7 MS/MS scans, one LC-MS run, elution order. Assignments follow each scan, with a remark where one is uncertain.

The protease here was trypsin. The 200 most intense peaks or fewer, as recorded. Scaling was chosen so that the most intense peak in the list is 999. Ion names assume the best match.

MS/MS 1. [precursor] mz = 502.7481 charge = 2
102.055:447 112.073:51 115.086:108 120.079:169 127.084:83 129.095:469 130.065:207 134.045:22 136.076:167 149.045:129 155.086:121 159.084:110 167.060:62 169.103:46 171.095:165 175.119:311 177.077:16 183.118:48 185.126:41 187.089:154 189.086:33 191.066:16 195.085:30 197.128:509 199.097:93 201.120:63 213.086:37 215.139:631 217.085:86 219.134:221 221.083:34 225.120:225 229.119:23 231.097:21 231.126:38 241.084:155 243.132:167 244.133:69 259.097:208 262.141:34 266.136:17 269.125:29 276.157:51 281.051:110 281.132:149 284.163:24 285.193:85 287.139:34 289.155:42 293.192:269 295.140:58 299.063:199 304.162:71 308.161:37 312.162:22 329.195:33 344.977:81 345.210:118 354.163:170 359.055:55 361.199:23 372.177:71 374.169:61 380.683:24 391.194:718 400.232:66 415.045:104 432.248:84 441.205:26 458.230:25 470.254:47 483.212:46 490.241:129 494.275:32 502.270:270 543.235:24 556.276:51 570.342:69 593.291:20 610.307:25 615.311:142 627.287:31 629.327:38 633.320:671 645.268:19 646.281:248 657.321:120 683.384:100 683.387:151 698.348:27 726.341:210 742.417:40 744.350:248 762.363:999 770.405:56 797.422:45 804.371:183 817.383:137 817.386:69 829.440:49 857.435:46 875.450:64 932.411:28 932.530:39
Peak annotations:
y1: 175.119
y2: 304.162
y3: 391.194
y5: 633.320
y6: 762.363
y7: 875.450
b2: 243.132
b3: 372.177
y2-17: 287.139
y3-17: 374.169
y5-18: 615.311
y5-18^2+: 308.161
y6-18: 744.350
y7-18: 857.435
b3-18: 354.163
b4-18: 483.212
a1: 102.055
a2: 215.139
b2 isotope: 244.133
Proposed peptides: {"ELEEISER": 0.80, "ELEELSER": 0.10}
The sequence fits with Ile and with Leu.

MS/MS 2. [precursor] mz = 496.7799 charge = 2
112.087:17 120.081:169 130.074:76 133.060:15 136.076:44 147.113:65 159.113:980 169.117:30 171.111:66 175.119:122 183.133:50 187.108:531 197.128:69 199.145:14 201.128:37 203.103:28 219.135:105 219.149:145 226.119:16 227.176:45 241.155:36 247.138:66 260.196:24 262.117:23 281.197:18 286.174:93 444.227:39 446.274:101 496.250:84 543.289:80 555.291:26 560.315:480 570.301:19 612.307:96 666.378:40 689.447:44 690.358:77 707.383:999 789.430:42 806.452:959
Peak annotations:
y1: 175.119
y4: 446.274
y5: 560.315
y6: 707.383
y7: 806.452
b2: 187.108
b3: 286.174
y5-17: 543.289
y6-17: 690.358
y7-17: 789.430
a2: 159.113
internal-VA: 171.111
internal-VV: 199.145
internal-FN: 262.117
imm R-17: 112.087
imm F: 120.081
Proposed peptides: {"SVVFNTVAR": 0.90}
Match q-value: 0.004

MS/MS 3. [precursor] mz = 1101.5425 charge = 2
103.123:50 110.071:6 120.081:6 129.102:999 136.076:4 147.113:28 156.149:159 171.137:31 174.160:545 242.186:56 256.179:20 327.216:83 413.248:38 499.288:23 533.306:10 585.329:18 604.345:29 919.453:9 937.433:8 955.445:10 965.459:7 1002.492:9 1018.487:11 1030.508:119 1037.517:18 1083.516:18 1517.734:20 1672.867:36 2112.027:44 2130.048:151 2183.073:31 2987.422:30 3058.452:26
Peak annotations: no assignments
Proposed peptides: no confident match

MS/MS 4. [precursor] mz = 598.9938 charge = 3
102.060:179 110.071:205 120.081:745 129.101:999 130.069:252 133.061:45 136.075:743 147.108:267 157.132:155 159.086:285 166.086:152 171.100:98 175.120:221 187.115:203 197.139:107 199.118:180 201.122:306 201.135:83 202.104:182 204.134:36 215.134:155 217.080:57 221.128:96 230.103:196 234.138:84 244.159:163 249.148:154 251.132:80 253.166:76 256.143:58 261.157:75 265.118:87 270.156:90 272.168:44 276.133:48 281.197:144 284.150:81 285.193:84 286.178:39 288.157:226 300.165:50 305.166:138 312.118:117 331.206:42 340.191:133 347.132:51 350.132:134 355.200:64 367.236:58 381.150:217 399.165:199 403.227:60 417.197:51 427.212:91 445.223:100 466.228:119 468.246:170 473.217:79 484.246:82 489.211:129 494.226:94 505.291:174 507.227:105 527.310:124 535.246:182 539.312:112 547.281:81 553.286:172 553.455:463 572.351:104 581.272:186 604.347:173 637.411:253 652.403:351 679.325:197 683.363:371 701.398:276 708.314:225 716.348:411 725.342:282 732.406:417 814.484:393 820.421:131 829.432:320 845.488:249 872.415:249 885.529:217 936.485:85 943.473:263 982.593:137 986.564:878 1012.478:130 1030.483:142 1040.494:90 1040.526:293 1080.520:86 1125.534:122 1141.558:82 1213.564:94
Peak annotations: no assignments
Proposed peptides: unidentified

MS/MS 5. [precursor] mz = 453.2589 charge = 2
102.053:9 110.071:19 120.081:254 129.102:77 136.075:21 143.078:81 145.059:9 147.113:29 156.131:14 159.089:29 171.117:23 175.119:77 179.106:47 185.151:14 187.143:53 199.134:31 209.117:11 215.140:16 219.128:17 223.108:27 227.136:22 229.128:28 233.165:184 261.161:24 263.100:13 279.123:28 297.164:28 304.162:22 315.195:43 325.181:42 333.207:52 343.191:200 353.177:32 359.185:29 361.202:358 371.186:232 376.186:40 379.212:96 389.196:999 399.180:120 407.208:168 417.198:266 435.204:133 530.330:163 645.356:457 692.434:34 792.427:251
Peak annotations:
y1: 175.119
y2: 304.162
y4: 530.330
y5: 645.356
y6: 792.427
b2: 261.161
b3: 376.186
a2: 233.165
imm F: 120.081
Proposed peptides: {"LFDILER": 0.40, "LFDLIER": 0.40}
The sequence fits with Ile and with Leu.

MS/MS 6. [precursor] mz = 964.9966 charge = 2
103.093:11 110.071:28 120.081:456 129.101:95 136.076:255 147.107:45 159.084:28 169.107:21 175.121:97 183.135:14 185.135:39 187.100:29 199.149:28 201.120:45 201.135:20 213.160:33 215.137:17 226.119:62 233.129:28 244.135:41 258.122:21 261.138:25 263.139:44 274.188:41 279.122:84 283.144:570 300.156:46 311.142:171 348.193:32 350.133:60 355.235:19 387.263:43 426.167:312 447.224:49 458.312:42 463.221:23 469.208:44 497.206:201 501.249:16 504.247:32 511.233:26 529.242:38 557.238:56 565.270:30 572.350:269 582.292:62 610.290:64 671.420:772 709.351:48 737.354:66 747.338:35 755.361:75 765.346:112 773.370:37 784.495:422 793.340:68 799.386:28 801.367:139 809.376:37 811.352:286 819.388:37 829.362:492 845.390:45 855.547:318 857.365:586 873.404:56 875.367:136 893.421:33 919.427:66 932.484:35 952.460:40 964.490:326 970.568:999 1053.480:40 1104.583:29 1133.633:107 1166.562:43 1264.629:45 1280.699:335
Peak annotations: no assignments
Proposed peptides: unidentified

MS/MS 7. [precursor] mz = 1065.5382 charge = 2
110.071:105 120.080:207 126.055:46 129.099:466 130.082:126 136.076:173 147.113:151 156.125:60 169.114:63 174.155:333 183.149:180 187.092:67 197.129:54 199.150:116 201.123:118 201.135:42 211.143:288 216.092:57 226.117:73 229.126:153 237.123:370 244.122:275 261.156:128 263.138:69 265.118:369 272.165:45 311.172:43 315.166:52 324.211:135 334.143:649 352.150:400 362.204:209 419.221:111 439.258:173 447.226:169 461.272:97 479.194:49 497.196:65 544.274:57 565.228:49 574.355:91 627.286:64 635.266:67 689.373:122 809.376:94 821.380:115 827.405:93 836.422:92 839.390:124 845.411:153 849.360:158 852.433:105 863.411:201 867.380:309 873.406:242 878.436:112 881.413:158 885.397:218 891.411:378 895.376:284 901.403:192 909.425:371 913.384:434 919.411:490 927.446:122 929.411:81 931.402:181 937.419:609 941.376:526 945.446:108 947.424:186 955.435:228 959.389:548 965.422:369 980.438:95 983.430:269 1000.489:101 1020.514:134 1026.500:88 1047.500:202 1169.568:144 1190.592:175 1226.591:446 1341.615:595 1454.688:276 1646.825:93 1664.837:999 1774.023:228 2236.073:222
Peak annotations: no assignments
Proposed peptides: no peptide assigned